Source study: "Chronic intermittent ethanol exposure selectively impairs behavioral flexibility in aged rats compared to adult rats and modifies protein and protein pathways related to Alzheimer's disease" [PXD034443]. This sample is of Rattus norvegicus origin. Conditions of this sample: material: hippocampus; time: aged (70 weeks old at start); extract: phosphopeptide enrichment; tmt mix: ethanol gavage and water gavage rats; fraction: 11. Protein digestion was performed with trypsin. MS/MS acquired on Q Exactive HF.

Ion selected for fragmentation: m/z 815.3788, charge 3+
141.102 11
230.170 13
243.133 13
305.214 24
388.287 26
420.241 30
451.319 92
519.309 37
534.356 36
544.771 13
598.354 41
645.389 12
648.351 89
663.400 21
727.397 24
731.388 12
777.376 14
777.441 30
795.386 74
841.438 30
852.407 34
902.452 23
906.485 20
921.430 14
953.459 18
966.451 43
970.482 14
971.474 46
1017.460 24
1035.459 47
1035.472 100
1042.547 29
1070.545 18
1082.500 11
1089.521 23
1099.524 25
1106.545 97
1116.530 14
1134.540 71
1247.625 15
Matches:
1) [TMTpro]-DVEM[Oxidation]GNS[Phospho]VIEENEM[Oxidation]K[TMTpro]	near certain
Modifications: a TMTpro tag on the N-terminus, oxidation on M4, phosphorylation on S7, oxidation on M14 and a TMTpro tag on K15; Formula: C85[13C]14H165N20[15N]4O40PS2; Theoretical neutral mass: 2443.1145 Da; Error: +0.0 ppm; Share of listed intensity explained: 71%; Bonds covered: 12 of 14; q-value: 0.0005; From protein: Excitatory amino acid transporter 1 (Slc1a3, P24942); Protein positions: 506-520; Organism: Rattus norvegicus; Measured neutral mass: 2443.115 Da; Order not fixed by the main ion series: S7-I9
Peak assignments: 243.133 int. IE, 305.214 whole tag, 420.241 b1+, 451.319 y1+, 519.309 b2+, 534.356 y2-CH4SO+, 598.354 y2+, 648.351 b3+, 663.400 y3-CH4SO+, 727.397 y3+, 731.388 b4-CH4SO+, 777.376 b4-H2O+, 777.441 y4-CH4SO+, 795.386 b4+, 841.438 y4+, 852.407 b5+, 902.452 b6-CH4SO+, 906.485 y5-CH4SO+, 953.459 y5-NH3+, 966.451 b6+, 970.482 y5+, 1035.472 b7-H3PO4+, 1082.500 y6-NH3+, 1099.524 y6+, 1134.540 b8-H3PO4+, 1247.625 b9-H3PO4+